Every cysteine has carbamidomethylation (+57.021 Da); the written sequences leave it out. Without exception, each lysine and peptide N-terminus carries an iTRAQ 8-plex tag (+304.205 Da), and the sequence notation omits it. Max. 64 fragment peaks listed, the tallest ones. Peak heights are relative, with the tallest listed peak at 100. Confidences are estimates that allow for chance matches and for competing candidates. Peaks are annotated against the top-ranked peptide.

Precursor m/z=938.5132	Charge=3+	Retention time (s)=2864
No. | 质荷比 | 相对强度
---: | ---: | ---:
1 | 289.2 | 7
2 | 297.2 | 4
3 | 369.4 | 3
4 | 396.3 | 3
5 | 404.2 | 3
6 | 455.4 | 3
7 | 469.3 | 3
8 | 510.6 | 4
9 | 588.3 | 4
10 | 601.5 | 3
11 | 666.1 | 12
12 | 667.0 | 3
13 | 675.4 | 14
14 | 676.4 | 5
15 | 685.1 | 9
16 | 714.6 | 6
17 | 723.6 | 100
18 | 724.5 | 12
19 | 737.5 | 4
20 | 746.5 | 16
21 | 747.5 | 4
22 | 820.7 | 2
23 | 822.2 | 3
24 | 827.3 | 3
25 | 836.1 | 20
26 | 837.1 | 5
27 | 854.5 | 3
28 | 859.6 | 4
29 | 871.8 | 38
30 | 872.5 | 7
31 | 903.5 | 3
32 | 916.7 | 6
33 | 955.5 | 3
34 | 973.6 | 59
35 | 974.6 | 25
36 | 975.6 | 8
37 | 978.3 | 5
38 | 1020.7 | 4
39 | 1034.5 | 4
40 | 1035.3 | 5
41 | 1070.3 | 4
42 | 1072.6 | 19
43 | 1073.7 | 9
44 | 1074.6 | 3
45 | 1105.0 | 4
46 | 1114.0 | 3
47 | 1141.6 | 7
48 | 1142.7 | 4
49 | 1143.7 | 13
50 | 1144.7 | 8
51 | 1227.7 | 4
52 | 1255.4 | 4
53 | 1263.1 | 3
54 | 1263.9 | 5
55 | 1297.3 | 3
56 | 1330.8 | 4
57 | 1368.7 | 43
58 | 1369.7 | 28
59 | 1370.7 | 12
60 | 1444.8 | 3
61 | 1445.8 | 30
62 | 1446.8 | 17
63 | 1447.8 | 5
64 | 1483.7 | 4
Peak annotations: [(289.2, "y2 +NR"), (404.2, "y3 +D"), (588.3, "y5 +AL"), (675.4, "y6 +S"), (746.5, "y7 +A"), (859.6, "y8 +L"), (916.7, "y9 +G"), (973.6, "y10 +G"), (1072.6, "y11 +V"), (1143.7, "y12 +A"), (1368.7, "y14 +PQ"), (685.1, "y14++"), (1483.7, "y15 +D"), (737.5, "b1 +K"), (369.4, "b1++"), (469.3, "b3++ +TV"), (601.5, "b5++ +TY"), (1330.8, "b6 +E"), (666.1, "b6++"), (1445.8, "b7 +D"), (723.6, "b7++"), (836.1, "b9++ +PQ"), (871.8, "b10++ +A"), (1070.3, "b15++"), (820.7, "b2-H2O"), (1020.7, "b4-H2O"), (676.4, "y6 M+1"), (747.5, "y7 M+1"), (974.6, "y10 M+1"), (1073.7, "y11 M+1"), (1144.7, "y12 M+1"), (1369.7, "y14 M+1"), (1446.8, "b7 M+1")]
Peptide: KTVTYEDPQAVGGLASALDNR
Confidence in the match: firm
Modifications: only the fixed ones
Mass error: -0.1 ppm
Bonds covered: 15 of 20
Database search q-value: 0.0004

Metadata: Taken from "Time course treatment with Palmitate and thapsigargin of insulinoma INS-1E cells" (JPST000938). Biological source: Rattus rattus. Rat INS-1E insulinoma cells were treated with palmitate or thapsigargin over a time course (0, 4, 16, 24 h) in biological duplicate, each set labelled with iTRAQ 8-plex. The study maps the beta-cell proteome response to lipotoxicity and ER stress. Recorded for this sample: material: INS-1E insulinoma cells; strain: INS-1E. The sample was digested using trypsin. Tandem mass spectra were obtained on LTQ Orbitrap Velos by means of CID fragmentation. Low-resolution MS/MS; allow 0.5 m/z on fragment masses.